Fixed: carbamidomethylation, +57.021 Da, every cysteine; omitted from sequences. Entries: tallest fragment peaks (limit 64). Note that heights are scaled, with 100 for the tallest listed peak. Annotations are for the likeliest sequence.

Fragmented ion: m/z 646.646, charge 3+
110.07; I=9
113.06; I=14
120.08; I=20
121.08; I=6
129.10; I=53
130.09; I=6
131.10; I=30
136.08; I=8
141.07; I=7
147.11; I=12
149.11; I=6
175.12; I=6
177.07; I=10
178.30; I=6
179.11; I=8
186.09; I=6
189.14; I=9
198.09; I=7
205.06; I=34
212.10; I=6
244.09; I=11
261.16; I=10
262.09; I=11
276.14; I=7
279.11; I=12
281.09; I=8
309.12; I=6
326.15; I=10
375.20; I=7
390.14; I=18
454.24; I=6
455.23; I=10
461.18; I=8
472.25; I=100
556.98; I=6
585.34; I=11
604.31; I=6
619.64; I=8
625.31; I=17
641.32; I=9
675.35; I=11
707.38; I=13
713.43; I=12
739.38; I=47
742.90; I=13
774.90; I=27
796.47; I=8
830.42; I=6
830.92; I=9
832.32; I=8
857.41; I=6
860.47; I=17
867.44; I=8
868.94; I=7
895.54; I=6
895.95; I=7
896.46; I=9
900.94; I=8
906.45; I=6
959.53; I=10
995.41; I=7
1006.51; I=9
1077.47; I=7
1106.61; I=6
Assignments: 147.11 -> y1, 261.16 -> y2, 375.20 -> y3, 472.25 -> y4, 585.34 -> y5, 713.43 -> y6, 860.47 -> y7, 959.53 -> y8, 1106.61 -> y9, 675.35 -> y11^2, 739.38 -> y13^2, 774.90 -> y14^2, 867.44 -> y16^2, 895.95 -> y17^2, 205.06 -> b2, 262.09 -> b3, 390.14 -> b4, 461.18 -> b5, 832.32 -> b9, 129.10 -> y1-18, 130.09 -> y1-17, 454.24 -> y4-18, 455.23 -> y4-17, 796.47 -> y7-64, 895.54 -> y8-64, 707.38 -> y13-64^2, 742.90 -> y14-64^2, 141.07 -> b2-64, 198.09 -> b3-64, 326.15 -> b4-64, 177.07 -> a2, 625.31 -> p-64^3, 186.09 -> GQ internal, 212.10 -> PN internal, 244.09 -> DQ internal, 276.14 -> QF internal, 120.08 -> Imm-F, 896.46 -> y17^2+i
Assignment: M[+15.9949]GGQAGADQFVM[+15.9949]KIPNNK (confidence 99%)
PTMs: oxidation on M1 and oxidation on M12
Calculated mass: 1936.9135 Da
Explained intensity: 73%
Bonds covered: 15 of 17
Measured neutral mass: 1936.916 Da

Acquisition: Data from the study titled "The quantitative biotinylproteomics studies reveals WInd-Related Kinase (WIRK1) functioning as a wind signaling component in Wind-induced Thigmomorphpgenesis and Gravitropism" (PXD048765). The biological material was derived from Arabidopsis thaliana. Recorded for this sample: material: aerial parts; treatment: wind 4 m/s for 5 min; genotype: MKK2-TurboID transgenic. MS used: Orbitrap Fusion Lumos.